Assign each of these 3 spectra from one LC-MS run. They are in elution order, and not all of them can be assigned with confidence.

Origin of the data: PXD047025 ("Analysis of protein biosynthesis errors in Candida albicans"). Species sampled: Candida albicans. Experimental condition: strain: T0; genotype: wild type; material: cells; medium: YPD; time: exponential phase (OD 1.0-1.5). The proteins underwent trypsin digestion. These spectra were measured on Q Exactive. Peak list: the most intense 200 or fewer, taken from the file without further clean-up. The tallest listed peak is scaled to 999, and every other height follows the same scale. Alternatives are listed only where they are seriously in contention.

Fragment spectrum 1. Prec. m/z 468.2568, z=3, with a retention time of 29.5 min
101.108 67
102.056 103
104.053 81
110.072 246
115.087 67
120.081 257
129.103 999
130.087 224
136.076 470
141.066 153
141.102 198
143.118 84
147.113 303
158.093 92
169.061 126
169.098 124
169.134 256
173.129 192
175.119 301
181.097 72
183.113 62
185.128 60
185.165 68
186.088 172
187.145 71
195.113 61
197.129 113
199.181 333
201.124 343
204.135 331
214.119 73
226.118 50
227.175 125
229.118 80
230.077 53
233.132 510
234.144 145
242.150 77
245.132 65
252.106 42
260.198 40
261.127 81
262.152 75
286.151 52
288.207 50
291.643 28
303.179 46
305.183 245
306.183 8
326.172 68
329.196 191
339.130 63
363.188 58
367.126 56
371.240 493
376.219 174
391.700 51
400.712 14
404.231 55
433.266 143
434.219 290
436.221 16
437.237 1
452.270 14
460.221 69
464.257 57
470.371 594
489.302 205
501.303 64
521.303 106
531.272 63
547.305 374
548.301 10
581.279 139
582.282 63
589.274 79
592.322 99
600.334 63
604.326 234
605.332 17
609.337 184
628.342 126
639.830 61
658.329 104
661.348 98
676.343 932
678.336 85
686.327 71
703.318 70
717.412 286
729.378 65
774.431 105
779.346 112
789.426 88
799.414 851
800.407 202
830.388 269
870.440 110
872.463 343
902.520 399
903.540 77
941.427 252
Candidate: ANDTVK[Carbamidomethyl]IDLATGK
Confidence: possible
Next best: ANDTVKID[Carbamidomethyl]LATGK - unlikely
These differ only in where the modification sits.
Neutral mass: 1401.749 Da
Peak assignments for the leading candidate:
101.11  imm K
129.10  y(1)-H2O
130.09  y(1)-NH3
147.11  y(1)
158.09  a(2)
169.06  b(2)-NH3
186.09  b(2)
204.14  y(2)
305.18  y(3)
376.22  y(4)
391.70  b(7)-NH3^2
489.30  y(5)
501.30  y(9)^2
600.33  y(11)-H2O^2
604.33  y(6)
605.33  y(6) iso1
609.34  y(11)^2
717.41  y(7)
902.52  y(8)

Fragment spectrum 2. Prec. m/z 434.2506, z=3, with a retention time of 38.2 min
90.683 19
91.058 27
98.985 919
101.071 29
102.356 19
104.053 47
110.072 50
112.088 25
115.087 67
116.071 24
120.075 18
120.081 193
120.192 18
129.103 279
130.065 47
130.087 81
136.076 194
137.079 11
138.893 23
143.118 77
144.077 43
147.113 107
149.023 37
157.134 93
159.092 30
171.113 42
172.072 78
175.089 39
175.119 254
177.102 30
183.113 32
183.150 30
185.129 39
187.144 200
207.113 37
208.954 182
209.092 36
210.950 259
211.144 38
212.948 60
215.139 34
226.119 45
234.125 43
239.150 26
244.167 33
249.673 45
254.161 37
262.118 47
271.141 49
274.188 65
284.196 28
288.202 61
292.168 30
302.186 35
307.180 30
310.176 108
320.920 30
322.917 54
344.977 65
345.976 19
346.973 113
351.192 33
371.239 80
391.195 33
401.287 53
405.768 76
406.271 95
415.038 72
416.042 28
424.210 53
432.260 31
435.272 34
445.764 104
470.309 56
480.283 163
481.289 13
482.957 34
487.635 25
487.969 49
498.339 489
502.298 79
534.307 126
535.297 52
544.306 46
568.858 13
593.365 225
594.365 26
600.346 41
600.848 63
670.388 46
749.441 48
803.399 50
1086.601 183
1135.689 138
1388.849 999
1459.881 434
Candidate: TIRYPD[Carbamidomethyl]PLIR
Confidence: probable
Intensity explained: 22%
Bond coverage: 9 of 9
Neutral mass: 1299.730 Da
Peak assignments:
112.09  imm R-NH3
136.08  imm Y
137.08  imm Y iso1
175.12  y(1)
187.14  a(2)
215.14  b(2)
249.67  y(4)^2
288.20  y(2)
307.18  b(5)-H2O^2
371.24  b(3)
401.29  y(3)
498.34  y(4)
534.31  b(4)
535.30  y(8)-NH3^2
600.35  y(9)^2
670.39  y(5)
803.40  b(6)
1086.60  y(8)

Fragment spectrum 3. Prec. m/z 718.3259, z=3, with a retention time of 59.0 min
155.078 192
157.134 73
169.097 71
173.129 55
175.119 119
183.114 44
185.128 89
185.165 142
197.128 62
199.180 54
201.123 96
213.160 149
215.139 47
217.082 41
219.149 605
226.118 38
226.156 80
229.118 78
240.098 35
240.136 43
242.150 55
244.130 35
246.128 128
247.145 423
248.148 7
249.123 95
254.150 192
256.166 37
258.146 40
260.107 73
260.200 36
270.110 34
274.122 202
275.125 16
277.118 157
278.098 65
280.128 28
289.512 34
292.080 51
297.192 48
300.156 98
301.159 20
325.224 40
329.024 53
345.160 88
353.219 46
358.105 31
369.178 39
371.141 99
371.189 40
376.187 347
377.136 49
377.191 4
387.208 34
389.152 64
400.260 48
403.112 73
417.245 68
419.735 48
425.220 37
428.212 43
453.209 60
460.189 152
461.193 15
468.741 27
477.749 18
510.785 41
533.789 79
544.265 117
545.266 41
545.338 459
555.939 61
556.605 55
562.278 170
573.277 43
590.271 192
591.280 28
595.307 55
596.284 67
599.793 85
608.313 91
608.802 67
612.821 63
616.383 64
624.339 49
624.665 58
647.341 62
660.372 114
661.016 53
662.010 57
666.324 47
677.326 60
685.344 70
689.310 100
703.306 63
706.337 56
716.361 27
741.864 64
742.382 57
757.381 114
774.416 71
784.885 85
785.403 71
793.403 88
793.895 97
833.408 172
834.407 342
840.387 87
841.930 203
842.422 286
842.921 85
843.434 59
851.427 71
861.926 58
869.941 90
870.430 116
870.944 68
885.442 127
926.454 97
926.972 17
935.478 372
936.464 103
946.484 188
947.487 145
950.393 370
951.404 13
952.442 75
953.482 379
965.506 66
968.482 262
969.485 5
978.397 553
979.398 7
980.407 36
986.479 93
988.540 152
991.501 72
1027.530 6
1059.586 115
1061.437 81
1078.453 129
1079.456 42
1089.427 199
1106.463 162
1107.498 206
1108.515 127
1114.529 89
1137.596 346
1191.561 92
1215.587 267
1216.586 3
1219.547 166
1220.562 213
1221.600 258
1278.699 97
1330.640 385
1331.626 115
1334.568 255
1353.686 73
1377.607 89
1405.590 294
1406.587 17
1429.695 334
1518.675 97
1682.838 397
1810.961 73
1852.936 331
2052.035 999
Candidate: VFEVC[Carbamidomethyl]LADLQGS[Formyl]EDHSYR
Confidence: possible
Next best: VFEVC[Carbamidomethyl]LADLQGSEDHS[Formyl]YR - unlikely
These differ only in where the modification sits.
Protein match: Small ribosomal subunit protein eS1 (RPS1, P40910)
Taxon: Candida albicans
Neutral mass: 2151.956 Da
Peak assignments for the leading candidate:
175.12  y(1)
219.15  a(2)
247.15  b(2)
248.15  b(2) iso1
300.16  int(LAD)
301.16  int(LAD) iso1
345.16  int(C[Carbamidomethyl]LA)
371.14  int(EVC[Carbamidomethyl]-H2O)
376.19  b(3)
377.19  b(3) iso1
389.15  int(EVC[Carbamidomethyl])
425.22  y(3)
460.19  int(C[Carbamidomethyl]LAD)
461.19  int(C[Carbamidomethyl]LAD) iso1
544.27  y(4)-H2O
545.27  y(4)-H2O iso1
562.28  y(4)
703.31  y(12)^2
978.40  y(8)
979.40  y(8) iso1
1089.43  y(9)-NH3
1106.46  y(9)
1215.59  b(11)-NH3
1216.59  b(11)-NH3 iso1
1219.55  y(10)
1334.57  y(11)
1405.59  y(12)
1406.59  y(12) iso1
1518.68  y(13)